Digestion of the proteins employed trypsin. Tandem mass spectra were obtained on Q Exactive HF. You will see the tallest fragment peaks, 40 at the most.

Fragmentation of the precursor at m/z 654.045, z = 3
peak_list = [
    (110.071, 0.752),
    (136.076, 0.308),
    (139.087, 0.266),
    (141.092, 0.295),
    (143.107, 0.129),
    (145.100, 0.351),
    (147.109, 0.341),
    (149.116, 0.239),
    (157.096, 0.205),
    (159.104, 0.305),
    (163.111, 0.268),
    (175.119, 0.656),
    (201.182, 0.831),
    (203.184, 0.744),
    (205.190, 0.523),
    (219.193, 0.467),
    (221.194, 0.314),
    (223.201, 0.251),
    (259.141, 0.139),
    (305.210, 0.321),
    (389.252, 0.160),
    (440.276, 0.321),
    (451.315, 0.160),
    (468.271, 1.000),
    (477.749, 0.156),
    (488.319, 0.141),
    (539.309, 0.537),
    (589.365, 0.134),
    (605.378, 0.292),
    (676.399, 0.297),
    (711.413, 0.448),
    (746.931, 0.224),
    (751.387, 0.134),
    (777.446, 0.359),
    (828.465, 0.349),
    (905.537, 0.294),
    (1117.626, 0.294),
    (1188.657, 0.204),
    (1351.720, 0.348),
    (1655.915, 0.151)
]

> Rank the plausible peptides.
(itraq8)-YAPDK(itraq8)TSTVLTR - confident, 99%

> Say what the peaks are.
468.27 → b1+
175.12 → y1+
539.31 → b2+
711.41 → y10++
777.45 → y7+
440.28 → a1+
305.21 → tag ion
136.08 → immonium Y
676.40 → y6+
605.38 → y8++
746.93 → y11++
389.25 → y3+
488.32 → y4+
259.14 → y2-NH3+
751.39 → b4+
589.37 → y5+

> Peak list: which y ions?
y1, y3, y4, y5, y6, y7, y8, y10 and y11.

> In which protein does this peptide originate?
PDZ and LIM domain protein 7 (A0A8C2QUI6), residues 296 to 307 (shared; other genes: 4).

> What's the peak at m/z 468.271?
m/z 468.271 is identified as b1+, representing the first residue (Y), charge 1+.

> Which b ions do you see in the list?
b1, b2 and b4.